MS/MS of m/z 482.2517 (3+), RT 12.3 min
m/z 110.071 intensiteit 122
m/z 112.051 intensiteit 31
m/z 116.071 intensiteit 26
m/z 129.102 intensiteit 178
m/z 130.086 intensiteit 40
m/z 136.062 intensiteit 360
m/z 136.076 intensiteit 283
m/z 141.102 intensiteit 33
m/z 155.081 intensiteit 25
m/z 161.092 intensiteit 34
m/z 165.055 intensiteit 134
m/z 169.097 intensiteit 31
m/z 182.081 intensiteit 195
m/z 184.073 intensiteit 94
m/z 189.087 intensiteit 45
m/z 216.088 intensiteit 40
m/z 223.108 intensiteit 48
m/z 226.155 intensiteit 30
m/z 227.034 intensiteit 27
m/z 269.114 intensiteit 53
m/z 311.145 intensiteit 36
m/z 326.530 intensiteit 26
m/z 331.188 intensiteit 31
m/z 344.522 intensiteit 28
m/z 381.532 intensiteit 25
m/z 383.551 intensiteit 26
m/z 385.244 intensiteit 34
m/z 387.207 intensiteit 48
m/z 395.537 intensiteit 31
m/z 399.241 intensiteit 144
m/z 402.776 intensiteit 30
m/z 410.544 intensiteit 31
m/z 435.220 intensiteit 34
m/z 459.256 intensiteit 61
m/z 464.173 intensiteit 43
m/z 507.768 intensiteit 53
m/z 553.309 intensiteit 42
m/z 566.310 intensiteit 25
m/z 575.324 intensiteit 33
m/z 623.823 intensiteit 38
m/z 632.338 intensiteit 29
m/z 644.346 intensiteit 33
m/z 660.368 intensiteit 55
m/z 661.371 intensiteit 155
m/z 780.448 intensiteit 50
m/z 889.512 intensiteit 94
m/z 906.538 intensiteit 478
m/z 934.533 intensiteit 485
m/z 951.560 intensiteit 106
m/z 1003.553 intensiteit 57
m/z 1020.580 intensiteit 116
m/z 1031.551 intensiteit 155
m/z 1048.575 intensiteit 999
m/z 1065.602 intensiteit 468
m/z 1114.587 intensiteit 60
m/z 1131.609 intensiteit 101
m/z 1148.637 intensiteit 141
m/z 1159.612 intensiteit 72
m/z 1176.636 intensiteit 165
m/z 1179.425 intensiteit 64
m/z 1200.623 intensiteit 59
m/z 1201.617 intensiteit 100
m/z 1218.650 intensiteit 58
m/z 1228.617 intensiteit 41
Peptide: KQRRVEHNQSY, very strong, 99%
Modified residues: none | Chemical formula: C60H97N23O19 | Error: +0.1 ppm | Share of listed intensity explained: 53% | Neutral mass: 1443.733 Da | Order taken from the database: K1-E6
Assigned peaks:
m/z 110.071 intensiteit 122 "immonium H"
m/z 112.051 intensiteit 31 "?"
m/z 116.071 intensiteit 26 "?"
m/z 129.102 intensiteit 178 "?"
m/z 130.086 intensiteit 40 "?"
m/z 136.062 intensiteit 360 "?"
m/z 136.076 intensiteit 283 "immonium Y"
m/z 141.102 intensiteit 33 "?"
m/z 155.081 intensiteit 25 "?"
m/z 161.092 intensiteit 34 "?"
m/z 165.055 intensiteit 134 "?"
m/z 169.097 intensiteit 31 "?"
m/z 182.081 intensiteit 195 "y1"
m/z 184.073 intensiteit 94 "?"
m/z 189.087 intensiteit 45 "?"
m/z 216.088 intensiteit 40 "?"
m/z 223.108 intensiteit 48 "?"
m/z 226.155 intensiteit 30 "?"
m/z 227.034 intensiteit 27 "?"
m/z 269.114 intensiteit 53 "y2"
m/z 311.145 intensiteit 36 "?"
m/z 326.530 intensiteit 26 "?"
m/z 331.188 intensiteit 31 "?"
m/z 344.522 intensiteit 28 "?"
m/z 381.532 intensiteit 25 "?"
m/z 383.551 intensiteit 26 "?"
m/z 385.244 intensiteit 34 "?"
m/z 387.207 intensiteit 48 "?"
m/z 395.537 intensiteit 31 "?"
m/z 399.241 intensiteit 144 "b6²⁺"
m/z 402.776 intensiteit 30 "?"
m/z 410.544 intensiteit 31 "?"
m/z 435.220 intensiteit 34 "?"
m/z 459.256 intensiteit 61 "b7-NH3²⁺"
m/z 464.173 intensiteit 43 "?"
m/z 507.768 intensiteit 53 "?"
m/z 553.309 intensiteit 42 "?"
m/z 566.310 intensiteit 25 "?"
m/z 575.324 intensiteit 33 "?"
m/z 623.823 intensiteit 38 "b10-NH3²⁺"
m/z 632.338 intensiteit 29 "b10²⁺"
m/z 644.346 intensiteit 33 "?"
m/z 660.368 intensiteit 55 "?"
m/z 661.371 intensiteit 155 "?"
m/z 780.448 intensiteit 50 "b6-NH3"
m/z 889.512 intensiteit 94 "?"
m/z 906.538 intensiteit 478 "a7"
m/z 934.533 intensiteit 485 "b7"
m/z 951.560 intensiteit 106 "?"
m/z 1003.553 intensiteit 57 "?"
m/z 1020.580 intensiteit 116 "a8"
m/z 1031.551 intensiteit 155 "b8-NH3"
m/z 1048.575 intensiteit 999 "b8"
m/z 1065.602 intensiteit 468 "?"
m/z 1114.587 intensiteit 60 "?"
m/z 1131.609 intensiteit 101 "?"
m/z 1148.637 intensiteit 141 "a9"
m/z 1159.612 intensiteit 72 "b9-NH3"
m/z 1176.636 intensiteit 165 "b9"
m/z 1179.425 intensiteit 64 "?"
m/z 1200.623 intensiteit 59 "?"
m/z 1201.617 intensiteit 100 "?"
m/z 1218.650 intensiteit 58 "?"
m/z 1228.617 intensiteit 41 "?"

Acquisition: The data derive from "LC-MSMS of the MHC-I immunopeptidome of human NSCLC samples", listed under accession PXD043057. The sample was taken from Homo sapiens. Conditions of this sample: material: lung tumor tissue; clinical group: non-small cell lung carcinoma; extract: MHC class I immunoprecipitation (W6/32), eluted peptides. These peptides were analyzed without prior protease digestion. Analysis was carried out on orbitrap.